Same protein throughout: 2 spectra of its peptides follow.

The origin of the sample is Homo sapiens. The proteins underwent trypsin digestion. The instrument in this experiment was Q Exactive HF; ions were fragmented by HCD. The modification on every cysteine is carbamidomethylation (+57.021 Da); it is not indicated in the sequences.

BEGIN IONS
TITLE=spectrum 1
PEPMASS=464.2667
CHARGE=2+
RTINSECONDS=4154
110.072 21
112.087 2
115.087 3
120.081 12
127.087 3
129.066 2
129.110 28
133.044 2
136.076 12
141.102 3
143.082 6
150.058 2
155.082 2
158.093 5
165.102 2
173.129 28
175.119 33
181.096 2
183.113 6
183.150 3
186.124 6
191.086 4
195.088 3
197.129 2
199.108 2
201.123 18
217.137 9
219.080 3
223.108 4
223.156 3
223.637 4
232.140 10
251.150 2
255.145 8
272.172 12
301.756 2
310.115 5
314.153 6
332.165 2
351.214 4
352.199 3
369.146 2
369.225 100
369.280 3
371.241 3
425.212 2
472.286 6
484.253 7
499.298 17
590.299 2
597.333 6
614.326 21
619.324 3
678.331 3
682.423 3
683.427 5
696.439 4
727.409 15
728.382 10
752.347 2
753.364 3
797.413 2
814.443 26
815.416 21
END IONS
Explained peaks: 112.087 is imm. R-17; 158.093 is y(1)-17; 173.129 is a(2); 175.119 is y(1); 183.113 is b(2)-18; 201.123 is b(2); 255.145 is y(2)-17; 272.172 is y(2); 371.241 is y(3); 499.298 is y(4); 614.326 is y(5); 727.409 is y(6); 797.413 is y(7)-17; 814.443 is y(7)
Sequence: ISIDQVPR
ID confidence: 0.99

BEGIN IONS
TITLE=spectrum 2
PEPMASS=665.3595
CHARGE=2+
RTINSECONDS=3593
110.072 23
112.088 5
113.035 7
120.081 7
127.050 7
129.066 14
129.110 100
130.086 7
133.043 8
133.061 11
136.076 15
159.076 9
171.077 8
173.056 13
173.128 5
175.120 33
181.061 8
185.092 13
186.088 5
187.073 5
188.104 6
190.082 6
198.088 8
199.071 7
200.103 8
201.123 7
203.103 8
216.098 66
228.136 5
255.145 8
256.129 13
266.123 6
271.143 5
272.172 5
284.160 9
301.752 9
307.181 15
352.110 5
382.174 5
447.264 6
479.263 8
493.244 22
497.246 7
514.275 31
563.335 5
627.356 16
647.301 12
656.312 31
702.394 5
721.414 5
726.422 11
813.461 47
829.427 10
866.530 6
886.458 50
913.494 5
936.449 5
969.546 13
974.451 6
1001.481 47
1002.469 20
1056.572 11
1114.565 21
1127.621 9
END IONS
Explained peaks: 112.088 is imm. R-17; 175.120 is y(1); 185.092 is b(2)-18; 198.088 is int. ASG-18; 203.103 is b(2); 216.098 is int. ASG; 256.129 is b(3)-18; 497.246 is y(4)-17; 514.275 is y(4); 627.356 is y(5); 726.422 is y(6); 813.461 is y(7); 913.494 is b(10); 969.546 is y(9); 1056.572 is y(10); 1127.621 is y(11)
Sequence: TTASGVSVLPQNR
ID confidence: 0.99

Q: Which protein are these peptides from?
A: Secernin-1 (SCRN1, Q12765).

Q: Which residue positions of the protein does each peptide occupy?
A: ISIDQVPR (57-64), TTASGVSVLPQNR (274-286).

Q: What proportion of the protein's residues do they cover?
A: Coverage 5% (21/414 residues).